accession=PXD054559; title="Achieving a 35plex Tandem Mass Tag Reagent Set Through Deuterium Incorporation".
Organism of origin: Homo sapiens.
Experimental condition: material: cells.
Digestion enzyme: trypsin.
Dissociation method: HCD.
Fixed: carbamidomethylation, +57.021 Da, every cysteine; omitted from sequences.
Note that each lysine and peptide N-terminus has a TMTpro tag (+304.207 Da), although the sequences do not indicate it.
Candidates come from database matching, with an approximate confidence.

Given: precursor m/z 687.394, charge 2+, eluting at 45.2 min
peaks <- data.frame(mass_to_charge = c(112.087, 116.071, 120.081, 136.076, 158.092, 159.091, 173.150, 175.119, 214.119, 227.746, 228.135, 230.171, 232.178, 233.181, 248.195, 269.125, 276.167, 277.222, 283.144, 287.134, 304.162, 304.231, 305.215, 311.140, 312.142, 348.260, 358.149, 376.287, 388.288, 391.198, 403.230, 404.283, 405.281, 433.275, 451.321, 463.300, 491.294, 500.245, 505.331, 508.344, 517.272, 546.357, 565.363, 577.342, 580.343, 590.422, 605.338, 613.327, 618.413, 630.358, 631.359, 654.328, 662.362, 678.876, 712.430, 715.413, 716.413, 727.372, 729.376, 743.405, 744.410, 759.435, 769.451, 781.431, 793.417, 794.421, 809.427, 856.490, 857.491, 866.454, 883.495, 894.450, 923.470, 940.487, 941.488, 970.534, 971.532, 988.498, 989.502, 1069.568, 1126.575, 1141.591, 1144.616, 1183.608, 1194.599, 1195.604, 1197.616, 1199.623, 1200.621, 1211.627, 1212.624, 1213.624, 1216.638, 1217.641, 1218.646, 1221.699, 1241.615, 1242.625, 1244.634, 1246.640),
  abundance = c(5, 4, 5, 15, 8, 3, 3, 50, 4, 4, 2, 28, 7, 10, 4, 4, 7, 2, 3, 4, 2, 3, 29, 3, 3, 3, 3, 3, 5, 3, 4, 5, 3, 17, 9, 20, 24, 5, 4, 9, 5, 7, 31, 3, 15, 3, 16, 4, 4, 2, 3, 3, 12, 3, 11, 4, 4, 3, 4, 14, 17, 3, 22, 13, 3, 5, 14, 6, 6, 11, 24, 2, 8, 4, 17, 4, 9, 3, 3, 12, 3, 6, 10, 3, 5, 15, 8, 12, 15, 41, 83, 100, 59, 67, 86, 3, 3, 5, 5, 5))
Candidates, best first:
1. WNGFGGK (confidence 99%)
Intensity explained: 22%
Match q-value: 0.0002
From protein: Oxidized purine nucleoside triphosphate hydrolase (NUDT1, P36639)
Species: Homo sapiens
Interpreted peaks: 120.081 (imm. F), 159.091 (imm. W), 305.215 (cleaved tag), 451.321 (y1), 463.300 (a1), 491.294 (b1), 508.344 (y2), 565.363 (y3), 577.342 (a2), 605.338 (b2), 662.362 (b3), 678.876 (prec-NH3++), 712.430 (y4), 769.451 (y5), 781.431 (a4), 809.427 (b4), 866.454 (b5), 883.495 (y6), 923.470 (b6)
Probable second peptide in the scan: QFYINVER (2+), giving 175.119 (y1), 304.162 (y2), 403.230 (y3), 517.272 (y4), 580.343 (b2), 630.358 (y5), 743.405 (b3), 793.417 (y6), 856.490 (b4), 940.487 (y7), 970.534 (b5)